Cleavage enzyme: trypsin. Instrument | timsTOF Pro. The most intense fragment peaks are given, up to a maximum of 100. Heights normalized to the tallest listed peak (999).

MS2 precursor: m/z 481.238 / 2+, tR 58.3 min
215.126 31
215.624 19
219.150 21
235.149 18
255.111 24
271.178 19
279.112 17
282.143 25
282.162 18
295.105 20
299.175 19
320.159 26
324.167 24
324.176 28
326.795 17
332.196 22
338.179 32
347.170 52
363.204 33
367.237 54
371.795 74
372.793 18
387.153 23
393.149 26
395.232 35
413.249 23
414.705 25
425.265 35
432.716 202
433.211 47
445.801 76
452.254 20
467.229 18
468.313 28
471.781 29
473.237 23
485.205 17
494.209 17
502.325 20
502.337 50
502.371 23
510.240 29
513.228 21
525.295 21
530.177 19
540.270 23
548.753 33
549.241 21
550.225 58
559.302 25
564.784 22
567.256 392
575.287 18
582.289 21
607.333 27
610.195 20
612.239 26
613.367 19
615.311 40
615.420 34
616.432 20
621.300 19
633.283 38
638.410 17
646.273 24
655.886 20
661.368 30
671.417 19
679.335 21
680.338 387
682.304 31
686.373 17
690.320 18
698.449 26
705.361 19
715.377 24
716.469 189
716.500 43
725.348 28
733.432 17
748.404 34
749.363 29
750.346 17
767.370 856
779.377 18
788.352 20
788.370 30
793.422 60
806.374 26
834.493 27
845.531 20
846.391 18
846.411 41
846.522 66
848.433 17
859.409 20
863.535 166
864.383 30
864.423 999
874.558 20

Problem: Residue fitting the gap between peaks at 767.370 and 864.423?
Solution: Difference 97.053, in line with proline (P) (residue mass 97.053).

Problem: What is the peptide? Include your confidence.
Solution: PPSLGYGDR
Assignment confidence: high, 99%

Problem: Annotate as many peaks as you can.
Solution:
347.170 → y(3)
510.240 → y(4)
567.256 → y(5)
680.338 → y(6)
767.370 → y(7)
864.423 → y(8)
432.716 → y(8) 2+
282.143 → b(3)
395.232 → b(4)
452.254 → b(5)
615.311 → b(6)
549.241 → y(5)-H2O
550.225 → y(5)-NH3
749.363 → y(7)-H2O
750.346 → y(7)-NH3
846.411 → y(8)-H2O
367.237 → a(4)
575.287 → int PSLGYG